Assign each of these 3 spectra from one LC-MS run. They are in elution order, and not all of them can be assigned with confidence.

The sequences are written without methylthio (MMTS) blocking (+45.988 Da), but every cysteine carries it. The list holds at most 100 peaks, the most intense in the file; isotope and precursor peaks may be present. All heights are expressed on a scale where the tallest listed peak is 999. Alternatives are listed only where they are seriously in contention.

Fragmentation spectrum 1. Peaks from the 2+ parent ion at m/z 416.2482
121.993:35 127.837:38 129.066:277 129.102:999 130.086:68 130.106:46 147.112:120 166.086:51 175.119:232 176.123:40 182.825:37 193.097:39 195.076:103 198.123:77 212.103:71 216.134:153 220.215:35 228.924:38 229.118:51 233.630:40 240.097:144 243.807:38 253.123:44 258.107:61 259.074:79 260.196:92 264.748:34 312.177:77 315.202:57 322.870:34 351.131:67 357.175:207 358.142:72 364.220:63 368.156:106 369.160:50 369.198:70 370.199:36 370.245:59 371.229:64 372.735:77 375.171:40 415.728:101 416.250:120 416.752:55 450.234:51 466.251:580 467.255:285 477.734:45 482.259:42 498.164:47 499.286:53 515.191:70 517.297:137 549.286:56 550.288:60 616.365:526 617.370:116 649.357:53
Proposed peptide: SKVEQLK (fairly confident, 90%)
Precursor mass error: -5.2 ppm
Ions assigned: 129.102 [y1-H2O]; 130.086 [y1-NH3]; 130.106 [y1-H2O 13C]; 147.112 [y1]; 198.123 [b2-H2O]; 216.134 [b2]; 260.196 [y2]; 315.202 [b3]; 357.175 [int VEQ]; 364.220 [y6-NH3²⁺]; 370.245 [y3-H2O]; 371.229 [y3-NH3]; 372.735 [y6²⁺]; 416.250 [prec²⁺]; 416.752 [prec²⁺ 13C]; 499.286 [y4-H2O]; 517.297 [y4]; 616.365 [y5]; 617.370 [y5 13C]

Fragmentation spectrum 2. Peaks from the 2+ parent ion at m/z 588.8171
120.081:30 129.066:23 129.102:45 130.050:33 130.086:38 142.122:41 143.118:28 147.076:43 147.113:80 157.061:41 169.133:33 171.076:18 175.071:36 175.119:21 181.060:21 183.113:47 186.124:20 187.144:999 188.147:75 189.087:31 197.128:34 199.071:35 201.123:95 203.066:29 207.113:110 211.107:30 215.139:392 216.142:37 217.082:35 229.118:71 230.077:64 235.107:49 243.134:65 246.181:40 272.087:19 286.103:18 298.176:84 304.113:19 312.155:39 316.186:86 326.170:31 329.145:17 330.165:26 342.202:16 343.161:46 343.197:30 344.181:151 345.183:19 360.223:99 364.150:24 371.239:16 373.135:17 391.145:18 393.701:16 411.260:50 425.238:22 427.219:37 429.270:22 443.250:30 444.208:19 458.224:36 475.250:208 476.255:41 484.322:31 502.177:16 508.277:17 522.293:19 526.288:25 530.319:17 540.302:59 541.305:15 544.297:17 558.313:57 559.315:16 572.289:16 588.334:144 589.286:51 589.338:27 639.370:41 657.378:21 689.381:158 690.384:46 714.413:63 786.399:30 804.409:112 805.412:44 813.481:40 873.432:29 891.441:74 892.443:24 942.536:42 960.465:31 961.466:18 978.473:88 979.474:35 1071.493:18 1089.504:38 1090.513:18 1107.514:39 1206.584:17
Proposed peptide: SFEVTELPVR (fairly confident, 90%)
Precursor mass error: +0.9 ppm
Ions assigned: 120.081 [imm F]; 175.119 [y1]; 207.113 [a2]; 235.107 [b2]; 364.150 [b3]; 371.239 [y3]; 484.322 [y4]; 714.413 [y6]; 813.481 [y7]

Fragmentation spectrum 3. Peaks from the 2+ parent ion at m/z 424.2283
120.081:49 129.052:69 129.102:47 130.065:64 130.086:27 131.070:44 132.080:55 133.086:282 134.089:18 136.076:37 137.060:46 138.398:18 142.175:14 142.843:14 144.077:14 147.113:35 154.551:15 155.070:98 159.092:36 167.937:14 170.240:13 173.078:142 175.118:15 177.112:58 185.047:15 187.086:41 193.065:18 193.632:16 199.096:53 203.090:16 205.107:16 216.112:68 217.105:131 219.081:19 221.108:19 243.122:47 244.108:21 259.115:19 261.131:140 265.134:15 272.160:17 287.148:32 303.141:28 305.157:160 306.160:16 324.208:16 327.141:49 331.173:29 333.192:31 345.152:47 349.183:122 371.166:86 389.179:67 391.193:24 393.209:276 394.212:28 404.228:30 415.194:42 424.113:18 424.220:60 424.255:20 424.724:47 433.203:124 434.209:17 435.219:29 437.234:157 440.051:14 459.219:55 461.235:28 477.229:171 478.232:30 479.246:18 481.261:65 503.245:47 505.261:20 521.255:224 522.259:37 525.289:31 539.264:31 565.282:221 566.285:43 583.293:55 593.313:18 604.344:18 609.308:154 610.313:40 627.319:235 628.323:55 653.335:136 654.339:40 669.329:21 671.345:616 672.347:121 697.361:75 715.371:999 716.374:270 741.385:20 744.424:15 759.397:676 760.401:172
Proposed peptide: not identified

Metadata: Biological source: Marchantia polymorpha. Digested with trypsin. The spectra come from Orbitrap Exploris 480, and fragmentation was by HCD.